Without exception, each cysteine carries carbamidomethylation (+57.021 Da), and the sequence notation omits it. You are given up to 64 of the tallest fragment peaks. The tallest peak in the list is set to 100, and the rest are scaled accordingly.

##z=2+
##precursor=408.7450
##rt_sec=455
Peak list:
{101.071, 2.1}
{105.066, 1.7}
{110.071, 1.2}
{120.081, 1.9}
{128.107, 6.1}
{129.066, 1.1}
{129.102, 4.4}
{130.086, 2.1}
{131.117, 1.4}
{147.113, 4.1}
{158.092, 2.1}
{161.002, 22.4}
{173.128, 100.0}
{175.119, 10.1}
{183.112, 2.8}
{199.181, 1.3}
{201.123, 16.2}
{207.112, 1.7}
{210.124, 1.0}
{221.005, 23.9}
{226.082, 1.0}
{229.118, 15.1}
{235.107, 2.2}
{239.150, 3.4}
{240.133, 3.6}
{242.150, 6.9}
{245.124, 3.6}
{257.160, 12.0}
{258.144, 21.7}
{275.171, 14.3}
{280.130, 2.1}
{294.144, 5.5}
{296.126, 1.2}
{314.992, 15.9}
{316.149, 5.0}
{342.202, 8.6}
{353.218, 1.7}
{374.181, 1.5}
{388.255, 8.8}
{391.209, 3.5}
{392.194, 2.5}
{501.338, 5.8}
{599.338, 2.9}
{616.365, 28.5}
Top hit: SIDLIQK (30%) / SIDLLQK (30%) / SIDILQK (30%)
Observed mass: 815.475 Da
Peak assignments (top candidate):
147.113	y1 +K
275.171	y2 +Q
388.255	y3 +I
501.338	y4 +L
616.365	y5 +D
201.123	b2 +SI
316.149	b3 +D
129.102	y1-H2O
130.086	y1-NH3
257.160	y2-H2O
258.144	y2-NH3
599.338	y5-NH3
183.112	b2-H2O
173.128	a2
229.118	int ID
242.150	int IQ
342.202	int IDL
101.071	imm Q

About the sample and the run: Peptides were produced with trypsin as the protease. Spectra from Orbitrap Fusion Lumos.